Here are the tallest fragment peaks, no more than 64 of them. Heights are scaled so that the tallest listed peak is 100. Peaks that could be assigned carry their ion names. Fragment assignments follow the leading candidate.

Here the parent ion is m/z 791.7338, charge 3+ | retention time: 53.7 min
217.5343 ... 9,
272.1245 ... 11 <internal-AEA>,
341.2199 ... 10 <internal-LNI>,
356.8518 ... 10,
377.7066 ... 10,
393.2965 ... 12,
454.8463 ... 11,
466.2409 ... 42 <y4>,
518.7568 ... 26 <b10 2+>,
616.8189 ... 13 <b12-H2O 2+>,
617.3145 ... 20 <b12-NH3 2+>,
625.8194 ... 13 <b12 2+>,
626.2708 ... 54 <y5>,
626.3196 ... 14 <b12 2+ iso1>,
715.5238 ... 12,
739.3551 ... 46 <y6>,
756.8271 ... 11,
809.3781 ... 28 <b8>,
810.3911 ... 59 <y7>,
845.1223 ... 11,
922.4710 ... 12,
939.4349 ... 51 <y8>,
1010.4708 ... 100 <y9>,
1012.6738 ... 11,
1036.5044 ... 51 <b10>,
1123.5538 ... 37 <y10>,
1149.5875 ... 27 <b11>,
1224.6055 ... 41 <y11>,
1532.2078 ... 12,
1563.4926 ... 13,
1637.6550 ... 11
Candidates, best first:
  IGHDLSADLNITLAEALC[+57.0215]GFSR: 0.99
Precursor mass error: +0.1 ppm | Backbone bonds with an ion: 10 of 21 | Protein: Uncharacterized protein (CTHT_0026990, G0S6V3) | Neutral mass: 2372.180 Da | Residues whose order the peaks leave open: I1-D8, L9-N10, G19-R22

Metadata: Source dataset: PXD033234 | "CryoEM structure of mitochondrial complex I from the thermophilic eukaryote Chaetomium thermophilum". Organism of origin: Thermochaetoides thermophila. Sample conditions: material: purified mitochondrial complex I. enzyme=trypsin. MS instrument: Orbitrap Fusion Lumos | fragmentation: HCD.